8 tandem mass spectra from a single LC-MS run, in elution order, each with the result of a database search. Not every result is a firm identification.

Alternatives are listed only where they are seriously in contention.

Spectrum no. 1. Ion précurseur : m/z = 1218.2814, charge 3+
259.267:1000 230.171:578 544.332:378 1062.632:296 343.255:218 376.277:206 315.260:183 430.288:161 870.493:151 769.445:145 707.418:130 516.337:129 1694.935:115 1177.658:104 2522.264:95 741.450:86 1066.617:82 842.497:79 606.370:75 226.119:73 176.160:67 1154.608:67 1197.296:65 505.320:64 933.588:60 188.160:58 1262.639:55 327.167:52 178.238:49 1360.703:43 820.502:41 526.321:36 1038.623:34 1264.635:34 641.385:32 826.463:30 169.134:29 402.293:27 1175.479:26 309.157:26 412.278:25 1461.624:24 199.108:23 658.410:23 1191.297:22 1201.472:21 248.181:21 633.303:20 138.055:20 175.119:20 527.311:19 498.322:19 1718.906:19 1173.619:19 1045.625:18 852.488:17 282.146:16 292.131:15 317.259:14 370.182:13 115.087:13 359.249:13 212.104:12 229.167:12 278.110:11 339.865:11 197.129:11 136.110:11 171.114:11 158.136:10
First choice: [+229.1629]-ISNPQTPVPTTSEM[+15.9949]N[+0.9840]DRDFVN[+0.9840]ELLTTEK[+229.1629] (prob. 65%); [+229.1629]-ISNPQTPVPTTSEM[+15.9949]NDRDFVN[+0.9840]ELLTTEK[+229.1629] via the M+1 peak (prob. 20%); other (prob. 15%)
The extra dalton could be deamidation or an isotope peak.
Organism: Bacillus subtilis
Annotated peaks for the leading candidate: 376.28 y1, 505.32 y2, 606.37 y3, 707.42 y4, 820.50 y5, 933.59 y6, 1062.63 y7, 1177.66 y8, 1694.94 y12, 343.26 b1, 430.29 b2, 544.33 b3, 641.39 b4, 769.45 b5, 870.49 b6, 1066.62 b8, 359.25 y1-NH3, 412.28 b2-H2O, 526.32 b3-H2O, 527.31 b3-NH3, 852.49 b6-H2O, 315.26 a1, 402.29 a2, 516.34 a3, 741.45 a5, 842.50 a6, 1038.62 a8, 169.13 int. PV-CO, 171.11 int. TP-CO, 197.13 int. PV, 199.11 int. TP, 212.10 int. NP, 226.12 int. PQ, 309.16 int. PQT-H2O, 327.17 int. PQT, 230.17 tag ion

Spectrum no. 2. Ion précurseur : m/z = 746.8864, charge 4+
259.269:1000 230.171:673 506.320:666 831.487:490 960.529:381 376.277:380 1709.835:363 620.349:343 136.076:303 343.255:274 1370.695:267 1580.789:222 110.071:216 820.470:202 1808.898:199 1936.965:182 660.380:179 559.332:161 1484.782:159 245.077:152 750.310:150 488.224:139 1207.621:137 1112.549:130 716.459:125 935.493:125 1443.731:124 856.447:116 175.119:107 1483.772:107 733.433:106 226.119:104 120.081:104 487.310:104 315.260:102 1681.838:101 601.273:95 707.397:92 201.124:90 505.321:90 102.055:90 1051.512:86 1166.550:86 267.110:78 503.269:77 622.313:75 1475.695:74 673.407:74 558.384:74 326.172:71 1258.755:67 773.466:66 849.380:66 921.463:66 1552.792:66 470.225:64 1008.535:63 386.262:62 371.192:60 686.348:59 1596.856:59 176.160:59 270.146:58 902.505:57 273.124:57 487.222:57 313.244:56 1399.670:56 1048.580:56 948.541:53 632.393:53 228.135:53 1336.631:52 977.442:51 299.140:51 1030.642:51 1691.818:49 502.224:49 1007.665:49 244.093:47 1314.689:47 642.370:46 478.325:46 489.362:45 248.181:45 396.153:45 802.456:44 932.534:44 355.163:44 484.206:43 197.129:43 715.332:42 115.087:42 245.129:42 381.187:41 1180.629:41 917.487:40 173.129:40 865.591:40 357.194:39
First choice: [+229.1629]-IYPLDEPQEEHEVQLN[+0.9840]SLK[+229.1629]ED (prob. 99%)
Calculated monoisotopic mass: 2983.5068 Da; Mass error: +3.2 ppm; Intensity explained: 50%; Organism: Bacillus subtilis
Annotated peaks: 620.35 y3, 733.43 y4, 820.47 y5, 935.49 y6, 1048.58 y7, 343.26 b1, 506.32 b2, 716.46 b4, 831.49 b5, 960.53 b6, 1314.69 b9, 1443.73 b10, 1580.79 b11, 1709.84 b12, 1808.90 b13, 1936.97 b14, 245.08 y2-H2O, 802.46 y5-H2O, 917.49 y6-H2O, 1691.82 b12-H2O, 315.26 a1, 478.33 a2, 932.53 a6, 1552.79 a11, 1681.84 a12, 326.17 int. PLD, 355.16 int. EPQ, 396.15 int. EEH, 484.21 int. EPQE, 558.38 int. SLK[+229.1629], 750.31 int. PQEEHE, 102.06 Imm-E, 110.07 Imm-H, 136.08 Imm-Y, 230.17 tag ion

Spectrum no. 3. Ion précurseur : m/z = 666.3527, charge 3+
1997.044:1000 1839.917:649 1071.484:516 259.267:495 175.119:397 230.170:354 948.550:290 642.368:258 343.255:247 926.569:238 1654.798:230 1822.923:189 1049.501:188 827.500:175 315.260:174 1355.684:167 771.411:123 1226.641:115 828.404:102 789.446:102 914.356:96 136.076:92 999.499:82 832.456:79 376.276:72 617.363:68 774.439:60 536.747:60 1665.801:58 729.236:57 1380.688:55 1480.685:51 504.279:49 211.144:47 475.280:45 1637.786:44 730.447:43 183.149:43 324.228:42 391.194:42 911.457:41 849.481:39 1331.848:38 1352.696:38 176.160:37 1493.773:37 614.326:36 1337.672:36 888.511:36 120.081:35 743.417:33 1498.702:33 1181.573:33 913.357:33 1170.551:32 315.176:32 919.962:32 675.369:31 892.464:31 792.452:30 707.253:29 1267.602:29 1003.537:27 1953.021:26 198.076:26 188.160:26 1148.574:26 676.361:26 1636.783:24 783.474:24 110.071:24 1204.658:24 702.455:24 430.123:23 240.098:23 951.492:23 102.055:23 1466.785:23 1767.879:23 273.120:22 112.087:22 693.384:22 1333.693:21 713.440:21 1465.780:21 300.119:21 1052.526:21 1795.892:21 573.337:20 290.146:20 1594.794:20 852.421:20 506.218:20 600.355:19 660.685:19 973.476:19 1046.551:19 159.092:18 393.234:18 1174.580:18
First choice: [+229.1629]-LPSDEYDVPLLITDR, carrying a sodium ion in place of a proton (+21.982 Da) at an undetermined site (prob. 90%)
Organism: Bacillus subtilis
Annotated peaks: 175.12 y1, 290.15 y2, 391.19 y3, 504.28 y4, 617.36 y5, 730.45 y6, 827.50 y7, 926.57 y8, 1226.64 y10, 1355.68 y11, 1654.80 y14, 343.26 b1, 642.37 b4, 771.41 b5, 1071.48 b7, 1170.55 b8, 1267.60 b9, 1380.69 b10, 1493.77 b11, 1822.92 b14, 273.12 y2-NH3, 1046.55 y9-NH3, 1337.67 y11-H2O, 1636.78 y14-H2O, 315.26 a1, 743.42 a5, 1352.70 a10, 1465.78 a11, 1997.04 precursor, 300.12 int. PSD, 324.23 int. PLL, 430.12 int. EYD[+21.9819], 729.24 int. PSDEYD[+21.9819], 102.06 Imm-E, 112.09 Imm-R-NH3, 136.08 Imm-Y, 230.17 tag ion, 1466.79 a11 M+1, 1637.79 y14-H2O M+1

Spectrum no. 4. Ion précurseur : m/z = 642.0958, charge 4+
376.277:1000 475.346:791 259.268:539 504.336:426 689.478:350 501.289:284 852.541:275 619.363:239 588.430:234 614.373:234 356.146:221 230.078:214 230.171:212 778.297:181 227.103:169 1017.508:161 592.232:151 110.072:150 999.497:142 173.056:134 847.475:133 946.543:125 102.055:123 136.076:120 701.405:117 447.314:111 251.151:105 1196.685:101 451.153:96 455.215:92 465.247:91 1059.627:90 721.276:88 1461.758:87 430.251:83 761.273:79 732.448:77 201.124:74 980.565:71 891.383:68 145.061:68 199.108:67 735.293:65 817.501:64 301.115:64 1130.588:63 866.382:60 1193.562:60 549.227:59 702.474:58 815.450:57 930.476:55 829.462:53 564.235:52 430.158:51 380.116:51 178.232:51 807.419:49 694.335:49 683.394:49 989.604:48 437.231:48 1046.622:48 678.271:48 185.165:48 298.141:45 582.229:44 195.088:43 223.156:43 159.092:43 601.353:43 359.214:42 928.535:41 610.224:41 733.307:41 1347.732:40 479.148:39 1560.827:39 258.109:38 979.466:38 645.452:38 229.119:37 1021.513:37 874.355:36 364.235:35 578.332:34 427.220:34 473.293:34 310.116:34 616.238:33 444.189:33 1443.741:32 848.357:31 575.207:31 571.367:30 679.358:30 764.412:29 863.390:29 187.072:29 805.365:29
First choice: [+229.1629]-EAALSNN[+0.9840]SIPEEVYDNLVK[+229.1629] via the M+1 peak (prob. 85%); other (prob. 15%)
Calculated monoisotopic mass: 2563.3423 Da; Intensity explained: 41%; Organism: Bacillus subtilis
Annotated peaks: 376.28 y1, 475.35 y2, 588.43 y3, 702.47 y4, 817.50 y5, 980.57 y6, 359.21 b1, 430.25 b2, 501.29 b3, 614.37 b4, 701.41 b5, 815.45 b6, 930.48 b7, 1017.51 b8, 1130.59 b9, 683.39 b5-H2O, 999.50 b8-H2O, 473.29 a3, 356.15 int. PEE, 427.22 int. SIPE, 455.22 int. PEEV, 733.31 int. PEEVYD, 102.06 Imm-E, 136.08 Imm-Y, 230.17 tag ion

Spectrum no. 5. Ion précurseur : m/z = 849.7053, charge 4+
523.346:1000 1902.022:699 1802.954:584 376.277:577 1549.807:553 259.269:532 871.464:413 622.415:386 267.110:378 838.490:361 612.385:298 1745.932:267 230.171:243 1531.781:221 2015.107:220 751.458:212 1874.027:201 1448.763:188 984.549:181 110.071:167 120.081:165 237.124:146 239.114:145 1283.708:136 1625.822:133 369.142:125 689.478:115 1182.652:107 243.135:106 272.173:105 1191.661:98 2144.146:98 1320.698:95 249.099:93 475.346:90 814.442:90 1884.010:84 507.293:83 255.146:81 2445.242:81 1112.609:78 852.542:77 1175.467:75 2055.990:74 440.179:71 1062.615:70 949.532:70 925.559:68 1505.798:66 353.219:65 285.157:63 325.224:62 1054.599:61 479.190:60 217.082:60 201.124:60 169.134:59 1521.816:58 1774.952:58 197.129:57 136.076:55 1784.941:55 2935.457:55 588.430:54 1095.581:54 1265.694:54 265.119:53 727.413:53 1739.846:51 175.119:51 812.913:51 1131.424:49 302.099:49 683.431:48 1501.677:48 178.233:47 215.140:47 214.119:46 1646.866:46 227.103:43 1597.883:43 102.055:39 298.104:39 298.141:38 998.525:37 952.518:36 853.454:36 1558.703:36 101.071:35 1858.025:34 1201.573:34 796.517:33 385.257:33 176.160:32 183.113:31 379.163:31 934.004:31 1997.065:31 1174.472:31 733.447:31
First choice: HEPDLK[+229.1629]IEEQTPVGVLEADDLSEVFK[+229.1629] (prob. 99%)
Calculated monoisotopic mass: 3394.7914 Da; Mass error: +0.2 ppm; Intensity explained: 64%; Organism: Bacillus subtilis
Annotated peaks: 376.28 y1, 523.35 y2, 622.42 y3, 751.46 y4, 838.49 y5, 267.11 b2, 479.19 b4, 949.53 b6, 1062.62 b7, 1191.66 b8, 1320.70 b9, 1448.76 b10, 1549.81 b11, 1646.87 b12, 1745.93 b13, 1802.95 b14, 1902.02 b15, 2015.11 b16, 2144.15 b17, 2445.24 b20, 853.45 b21(3+), 733.45 y4-H2O, 249.10 b2-H2O, 1784.94 b14-H2O, 1884.01 b15-H2O, 239.11 a2, 1521.82 a11, 1774.95 a14, 1874.03 a15, 169.13 int. PV-CO, 183.11 int. LS-H2O, 197.13 int. PV, 201.12 int. LS, 215.14 int. IE-CO, 217.08 int. SE, 227.10 int. EP, 243.14 int. IE, 302.10 int. ADD, 353.22 int. PVGV, 683.43 int. PDLK[+229.1629], 796.52 int. PDLK[+229.1629]I, 925.56 int. PDLK[+229.1629]IE, 101.07 Imm-Q, 102.06 Imm-E, 110.07 Imm-H, 120.08 Imm-F, 230.17 tag ion

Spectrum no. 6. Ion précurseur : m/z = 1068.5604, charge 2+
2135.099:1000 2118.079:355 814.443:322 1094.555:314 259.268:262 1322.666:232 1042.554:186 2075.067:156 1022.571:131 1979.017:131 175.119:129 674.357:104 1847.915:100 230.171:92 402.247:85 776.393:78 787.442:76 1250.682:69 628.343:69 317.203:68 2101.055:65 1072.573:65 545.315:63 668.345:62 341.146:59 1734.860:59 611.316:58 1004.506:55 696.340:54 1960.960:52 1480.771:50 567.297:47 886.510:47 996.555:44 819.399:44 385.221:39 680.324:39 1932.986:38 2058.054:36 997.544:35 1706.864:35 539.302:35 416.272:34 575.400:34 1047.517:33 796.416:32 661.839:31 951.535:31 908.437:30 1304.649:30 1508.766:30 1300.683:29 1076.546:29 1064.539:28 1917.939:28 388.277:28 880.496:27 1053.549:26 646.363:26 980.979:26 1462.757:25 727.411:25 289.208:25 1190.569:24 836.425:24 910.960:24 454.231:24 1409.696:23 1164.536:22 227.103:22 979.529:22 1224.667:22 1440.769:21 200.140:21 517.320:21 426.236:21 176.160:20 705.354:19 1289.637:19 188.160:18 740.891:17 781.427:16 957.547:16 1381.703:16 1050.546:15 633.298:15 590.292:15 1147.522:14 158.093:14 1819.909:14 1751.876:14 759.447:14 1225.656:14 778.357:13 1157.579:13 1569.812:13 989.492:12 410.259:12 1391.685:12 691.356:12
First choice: unassigned

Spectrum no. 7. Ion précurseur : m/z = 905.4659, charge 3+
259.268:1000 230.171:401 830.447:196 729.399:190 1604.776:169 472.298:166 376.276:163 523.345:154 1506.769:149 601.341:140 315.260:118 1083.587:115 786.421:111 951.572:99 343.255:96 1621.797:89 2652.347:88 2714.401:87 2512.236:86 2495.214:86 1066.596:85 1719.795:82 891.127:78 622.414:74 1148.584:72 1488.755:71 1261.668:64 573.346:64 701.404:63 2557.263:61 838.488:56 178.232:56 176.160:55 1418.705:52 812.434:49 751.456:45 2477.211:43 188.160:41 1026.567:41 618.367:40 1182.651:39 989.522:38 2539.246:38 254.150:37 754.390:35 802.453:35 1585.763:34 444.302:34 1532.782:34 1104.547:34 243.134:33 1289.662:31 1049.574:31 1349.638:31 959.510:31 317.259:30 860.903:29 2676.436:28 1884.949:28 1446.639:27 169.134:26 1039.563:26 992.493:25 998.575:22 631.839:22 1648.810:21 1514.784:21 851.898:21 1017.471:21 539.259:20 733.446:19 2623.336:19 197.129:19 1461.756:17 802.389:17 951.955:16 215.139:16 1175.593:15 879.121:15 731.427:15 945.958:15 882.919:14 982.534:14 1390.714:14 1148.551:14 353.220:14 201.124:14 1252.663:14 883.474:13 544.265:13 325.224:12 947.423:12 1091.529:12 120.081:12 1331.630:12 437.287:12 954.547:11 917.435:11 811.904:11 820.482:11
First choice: [+229.1629]-IEEQTPVGVLEADDLSEVFK[+229.1629] + a calcium ion in place of two protons (+37.947 Da) (site open) (prob. 90%)
Organism: Bacillus subtilis
Annotated peaks: 376.28 y1, 523.35 y2, 622.41 y3, 751.46 y4, 838.49 y5, 951.57 y6, 1066.60 y7, 1884.95 y15, 343.26 b1, 472.30 b2, 601.34 b3, 729.40 b4, 830.45 b5, 1026.57 b7, 1083.59 b8, 1182.65 b9, 1648.81 b13, 733.45 y4-H2O, 820.48 y5-H2O, 1049.57 y7-NH3, 812.43 b5-H2O, 315.26 a1, 444.30 a2, 573.35 a3, 701.40 a4, 802.45 a5, 998.58 a7, 2714.40 precursor, 254.15 int. PVG, 353.22 int. PVGV, 120.08 Imm-F, 230.17 tag ion

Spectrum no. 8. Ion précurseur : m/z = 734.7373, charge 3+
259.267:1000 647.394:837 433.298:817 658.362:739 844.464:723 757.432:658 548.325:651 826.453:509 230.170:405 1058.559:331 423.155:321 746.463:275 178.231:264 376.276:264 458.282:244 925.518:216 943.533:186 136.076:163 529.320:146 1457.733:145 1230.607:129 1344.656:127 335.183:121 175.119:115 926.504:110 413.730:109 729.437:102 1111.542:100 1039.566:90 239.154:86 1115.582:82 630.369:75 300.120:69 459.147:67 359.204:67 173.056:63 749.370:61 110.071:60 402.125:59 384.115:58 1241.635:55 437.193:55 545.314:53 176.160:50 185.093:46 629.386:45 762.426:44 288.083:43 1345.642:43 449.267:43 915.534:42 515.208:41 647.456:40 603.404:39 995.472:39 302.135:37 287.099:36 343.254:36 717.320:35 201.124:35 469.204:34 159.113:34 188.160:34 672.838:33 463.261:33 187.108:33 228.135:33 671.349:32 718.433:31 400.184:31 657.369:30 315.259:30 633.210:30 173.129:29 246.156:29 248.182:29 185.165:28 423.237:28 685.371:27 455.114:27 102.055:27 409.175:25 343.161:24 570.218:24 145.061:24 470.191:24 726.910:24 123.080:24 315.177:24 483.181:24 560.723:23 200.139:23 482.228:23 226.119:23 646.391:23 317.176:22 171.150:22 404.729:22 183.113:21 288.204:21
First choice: [+229.1629]-LDAEVSVDGNNLVVN[+0.9840]GK[+229.1629] (prob. 99%)
Calculated monoisotopic mass: 2201.1945 Da; Mass error: -2.0 ppm; Intensity explained: 61%; Organism: Bacillus subtilis
Annotated peaks: 376.28 y1, 433.30 y2, 548.33 y3, 647.39 y4, 746.46 y5, 343.25 b1, 458.28 b2, 529.32 b3, 658.36 b4, 757.43 b5, 844.46 b6, 943.53 b7, 1058.56 b8, 1115.58 b9, 629.39 y4-H2O, 630.37 y4-NH3, 729.44 y5-NH3, 826.45 b6-H2O, 925.52 b7-H2O, 315.26 a1, 915.53 a7, 145.06 int. DG-CO, 159.11 int. VS-CO, 173.06 int. DG, 187.11 int. VS, 200.14 int. NL-CO, 228.14 int. NL, 287.10 int. DGN, 302.14 int. SVD, 102.06 Imm-E, 230.17 tag ion

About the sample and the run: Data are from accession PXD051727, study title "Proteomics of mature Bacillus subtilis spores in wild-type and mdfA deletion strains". Biological source: Bacillus subtilis PY79. Conditions of this sample: strain: PY79; material: mature spores; extract: high pH reversed-phase peptide fraction; fraction: 2. Protease for the digest: trypsin. Measurements were performed with Orbitrap Fusion as the instrument.